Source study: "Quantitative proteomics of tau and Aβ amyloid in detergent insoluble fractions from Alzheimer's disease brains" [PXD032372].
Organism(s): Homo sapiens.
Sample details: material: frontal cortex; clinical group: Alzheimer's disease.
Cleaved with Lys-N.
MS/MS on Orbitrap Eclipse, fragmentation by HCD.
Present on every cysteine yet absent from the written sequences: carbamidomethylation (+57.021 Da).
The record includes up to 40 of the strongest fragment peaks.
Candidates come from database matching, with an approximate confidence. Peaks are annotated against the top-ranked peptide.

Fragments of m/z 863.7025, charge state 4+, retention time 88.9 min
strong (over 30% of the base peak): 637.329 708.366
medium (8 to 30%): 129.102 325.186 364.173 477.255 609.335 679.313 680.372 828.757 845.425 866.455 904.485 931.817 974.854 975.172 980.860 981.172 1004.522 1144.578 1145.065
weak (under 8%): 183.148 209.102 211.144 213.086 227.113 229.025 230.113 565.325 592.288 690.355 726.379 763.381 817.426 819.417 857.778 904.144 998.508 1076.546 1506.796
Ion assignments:
m/z 981.172: b24+++
m/z 1145.065: b18++
m/z 325.186: y3-H2O
m/z 904.485: b22+++
m/z 679.313: b10++
m/z 230.113: y2
m/z 1506.796: b25++
m/z 1076.546: b17++
m/z 213.086: y2-NH3
m/z 819.417: y15-H2O++
m/z 565.325: b4
Possible identities:
1. KIWHHTFYN(+0.98)ELRVAPEEHPVLLTEAPLNP - 0.50
2. KIWHHTFYNELRVAPEEHPVLLTEAPLNP at M+1 - 0.25
3. another sequence or form - 0.25
A deamidated peptide is hard to tell from a heavier isotope of the unmodified one.
Observed mass: 3450.781 Da